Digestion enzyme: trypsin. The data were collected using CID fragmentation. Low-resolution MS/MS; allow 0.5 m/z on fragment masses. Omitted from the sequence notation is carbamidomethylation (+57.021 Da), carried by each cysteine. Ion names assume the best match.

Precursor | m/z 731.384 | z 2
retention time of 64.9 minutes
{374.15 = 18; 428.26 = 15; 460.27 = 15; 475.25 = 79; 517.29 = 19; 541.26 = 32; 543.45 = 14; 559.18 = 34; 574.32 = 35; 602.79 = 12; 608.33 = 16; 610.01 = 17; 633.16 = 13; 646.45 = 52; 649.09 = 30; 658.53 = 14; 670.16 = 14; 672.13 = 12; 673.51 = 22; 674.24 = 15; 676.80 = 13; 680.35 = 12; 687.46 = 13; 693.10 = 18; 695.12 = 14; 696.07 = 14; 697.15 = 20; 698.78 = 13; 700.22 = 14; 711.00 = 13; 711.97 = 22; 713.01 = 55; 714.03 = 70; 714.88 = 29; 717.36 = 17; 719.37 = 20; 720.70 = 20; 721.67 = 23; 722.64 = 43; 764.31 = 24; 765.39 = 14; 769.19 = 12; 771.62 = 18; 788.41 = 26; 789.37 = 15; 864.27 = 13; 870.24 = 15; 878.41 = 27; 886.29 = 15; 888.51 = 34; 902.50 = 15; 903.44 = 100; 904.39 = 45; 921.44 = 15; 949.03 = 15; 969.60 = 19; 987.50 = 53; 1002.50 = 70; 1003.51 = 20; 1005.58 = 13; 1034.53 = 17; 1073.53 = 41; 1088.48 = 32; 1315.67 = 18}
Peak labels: 903.44 [y8], 475.25 [y4], 1002.50 [y9], 987.50 [b10], 646.45 [y12++], 904.39 [y8 13C], 722.64 [prec-H2O++], 1073.53 [y10], 574.32 [y5], 559.18 [b6], 888.51 [b9], 1088.48 [b11], 541.26 [b6-H2O], 788.41 [y7], 673.51 [y6], 1003.51 [y9 13C], 1315.67 [b13], 374.15 [y3], 460.27 [b5], 674.24 [b7], 602.79 [y11++]
Match: GISMAVDDVVTNLK
Match probability: 99%
Modifications: none
Chemical formula: C62H108N16O22S
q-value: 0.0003
Precursor neutral mass: 1460.753 Da
Stretches of unproven order: G1-I2, N12-L13